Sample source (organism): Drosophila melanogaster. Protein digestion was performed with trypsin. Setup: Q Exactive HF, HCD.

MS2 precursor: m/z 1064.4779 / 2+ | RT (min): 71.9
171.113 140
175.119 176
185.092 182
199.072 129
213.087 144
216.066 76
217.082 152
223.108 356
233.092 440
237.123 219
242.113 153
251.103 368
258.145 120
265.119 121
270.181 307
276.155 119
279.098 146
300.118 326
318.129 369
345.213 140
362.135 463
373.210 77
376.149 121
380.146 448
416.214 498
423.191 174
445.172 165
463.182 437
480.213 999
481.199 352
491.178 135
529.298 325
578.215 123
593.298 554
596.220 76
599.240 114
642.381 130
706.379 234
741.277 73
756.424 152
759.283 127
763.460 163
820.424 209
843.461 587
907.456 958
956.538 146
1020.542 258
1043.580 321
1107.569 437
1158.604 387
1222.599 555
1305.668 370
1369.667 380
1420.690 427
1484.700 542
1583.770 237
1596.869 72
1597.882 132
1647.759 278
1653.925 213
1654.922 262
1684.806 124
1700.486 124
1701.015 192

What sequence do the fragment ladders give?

Taking the precursor at m/z 1064.4779 with its charge of 2+, we get a neutral mass of 2126.941 Da.

Start at 19.018 (water plus a proton) and follow the y series from the C-terminus:
y2 276.155: +257.137 = a gap consistent with E + K, or R + T
y3 423.191: +147.036 = M(+15.99)
y4 480.213: +57.022 = G
y5 593.298: +113.085 = L/I
y6 706.379: +113.081 = L/I
y7 820.424: +114.045 = N
y8 907.456: +87.032 = S
y9 1020.542: +113.086 = L/I
y10 1107.569: +87.027 = S
y11 1222.599: +115.030 = D
y12 1369.667: +147.068 = F
y13 1484.700: +115.033 = D
y14 1647.759: +163.059 = Y
MH+ minus the last y ion: 480.19 = residues left unassigned

We read the b series from the N-terminus, starting from a proton (1.007):
b2 251.103: +250.096 = a gap consistent with S + Y
b3 380.146: +129.043 = E
b(n) 759.283: +379.137 = residues left unassigned

Joining the ladders at b 380.146 and y 1647.759: 101.05 = T

What the steps support is <gap 250.096>ETYDFDSLSNLLGM[Oxidation]<gap 257.137>; they leave the rest open. Each L may be isoleucine.

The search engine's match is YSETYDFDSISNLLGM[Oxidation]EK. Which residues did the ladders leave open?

Gap 250.096 -> YS (250.095)
Gap 257.137 -> EK (257.138)
The whole peptide comes to 2126.935 Da, against 2126.941 measured.

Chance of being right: 99%
Peaks accounted for:
internal LG: 171.113
internal SE-H2O: 199.072
internal SE: 217.082
a2+: 223.108
b2-H2O+: 233.092
internal TY-CO: 237.123
b2+: 251.103
y2-H2O+: 258.145
internal TY: 265.119
y2+: 276.155
internal YD: 279.098
internal SET-H2O: 300.118
internal SET: 318.129
b3-H2O+: 362.135
b3+: 380.146
y4-CH4SO+: 416.214
y3+: 423.191
b4-H2O+: 463.182
y4+: 480.213
y5-CH4SO+: 529.298
y5+: 593.298
y6-CH4SO+: 642.381
y6+: 706.379
b6-H2O+: 741.277
y7-CH4SO+: 756.424
b6+: 759.283
y7+: 820.424
y8-CH4SO+: 843.461
y8+: 907.456
y9-CH4SO+: 956.538
y9+: 1020.542
y10-CH4SO+: 1043.580
y10+: 1107.569
y11-CH4SO+: 1158.604
y11+: 1222.599
y12-CH4SO+: 1305.668
y12+: 1369.667
y13-CH4SO+: 1420.690
y13+: 1484.700
y14-CH4SO+: 1583.770
y14+: 1647.759
y15-CH4SO+: 1684.806